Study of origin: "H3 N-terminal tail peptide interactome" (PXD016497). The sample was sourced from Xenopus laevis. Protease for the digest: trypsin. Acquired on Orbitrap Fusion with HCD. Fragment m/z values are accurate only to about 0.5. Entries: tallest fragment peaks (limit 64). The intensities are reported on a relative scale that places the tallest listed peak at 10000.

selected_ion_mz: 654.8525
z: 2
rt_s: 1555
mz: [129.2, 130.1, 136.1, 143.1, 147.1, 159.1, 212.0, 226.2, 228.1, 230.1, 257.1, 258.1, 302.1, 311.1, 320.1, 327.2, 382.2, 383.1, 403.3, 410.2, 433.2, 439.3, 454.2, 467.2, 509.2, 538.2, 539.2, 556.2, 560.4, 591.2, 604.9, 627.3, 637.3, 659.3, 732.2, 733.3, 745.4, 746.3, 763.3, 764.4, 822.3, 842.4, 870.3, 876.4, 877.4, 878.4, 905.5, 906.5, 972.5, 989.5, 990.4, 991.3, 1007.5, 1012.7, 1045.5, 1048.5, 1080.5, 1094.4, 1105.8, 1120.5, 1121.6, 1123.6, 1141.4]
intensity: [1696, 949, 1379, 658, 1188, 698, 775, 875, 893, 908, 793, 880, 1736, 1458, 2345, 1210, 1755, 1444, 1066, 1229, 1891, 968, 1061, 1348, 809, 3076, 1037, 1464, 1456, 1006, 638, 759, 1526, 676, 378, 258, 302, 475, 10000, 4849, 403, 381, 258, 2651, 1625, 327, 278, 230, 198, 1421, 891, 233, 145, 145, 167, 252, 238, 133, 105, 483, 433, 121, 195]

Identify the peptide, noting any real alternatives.
TSMLLPAKEYR, 0.99

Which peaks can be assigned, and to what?
467.2 y3; 763.3 y6; 382.2 y6^2; 876.4 y7; 989.5 y8; 1120.5 y9; 320.1 b3; 433.2 b4; 842.4 b8; 745.4 y6-18; 746.3 y6-17; 972.5 y8-17; 302.1 b3-18; 136.1 imm(Y); 764.4 y6 13C; 877.4 y7 13C; 990.4 y8 13C; 1121.6 y9 13C

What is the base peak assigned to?
The ion y6 accounts for m/z 763.3: the last 6 residues (PAKEYR), charge 1+.

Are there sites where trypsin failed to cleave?
The missed-cleavage count is 1, with no cut after K8.

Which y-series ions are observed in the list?
y3, y6, y7, y8 and y9.